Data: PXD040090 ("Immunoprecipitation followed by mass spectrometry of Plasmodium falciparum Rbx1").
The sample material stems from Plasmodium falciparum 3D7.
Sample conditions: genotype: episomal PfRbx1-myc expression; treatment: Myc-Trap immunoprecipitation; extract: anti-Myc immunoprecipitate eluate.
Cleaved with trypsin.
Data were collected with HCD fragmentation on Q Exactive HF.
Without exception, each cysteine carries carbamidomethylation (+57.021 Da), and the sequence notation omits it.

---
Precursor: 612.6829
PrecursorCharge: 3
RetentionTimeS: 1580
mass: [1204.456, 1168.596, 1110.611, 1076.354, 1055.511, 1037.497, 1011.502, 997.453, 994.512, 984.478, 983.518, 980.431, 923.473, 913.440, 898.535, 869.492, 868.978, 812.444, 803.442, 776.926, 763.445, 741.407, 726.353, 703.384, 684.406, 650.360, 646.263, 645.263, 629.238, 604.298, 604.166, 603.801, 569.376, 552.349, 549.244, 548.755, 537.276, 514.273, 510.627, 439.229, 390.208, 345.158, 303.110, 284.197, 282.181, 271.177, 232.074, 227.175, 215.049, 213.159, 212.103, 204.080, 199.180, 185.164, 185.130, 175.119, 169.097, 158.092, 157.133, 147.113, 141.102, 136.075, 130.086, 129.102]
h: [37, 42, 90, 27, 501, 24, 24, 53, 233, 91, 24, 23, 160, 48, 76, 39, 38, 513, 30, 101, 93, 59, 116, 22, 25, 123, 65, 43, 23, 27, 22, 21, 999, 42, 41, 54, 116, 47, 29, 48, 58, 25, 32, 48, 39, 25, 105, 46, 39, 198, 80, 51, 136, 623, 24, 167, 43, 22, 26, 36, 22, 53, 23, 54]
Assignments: 175.119 is y1 +R, 569.376 is y5, 684.406 is y6 +D, 898.535 is y8 +TL, 1110.611 is y10 +PD, 741.407 is y13++ +TNR, 776.926 is y14++ +A, 812.444 is y15++ +A, 868.978 is y16++ +I, 213.159 is b2 +VI, 284.197 is b3 +A, 158.092 is y1-NH3, 271.177 is y2-NH3, 552.349 is y5-NH3, 803.442 is y15-H2O++, 185.164 is a2, 141.102 is internal PA-CO, 157.133 is internal IA-CO, 169.097 is internal PA, 185.130 is internal IA, 199.180 is internal LL-CO, 227.175 is internal LL, 282.181 is internal PAL
Best hit: VIAATNRPDTLDPALLR
ID confidence: 0.99
Mods: none
Molecular formula: C80H138N24O25
Share of listed intensity explained: 55%
Bond coverage: 9 of 16
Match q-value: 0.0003
Measured neutral mass: 1835.027 Da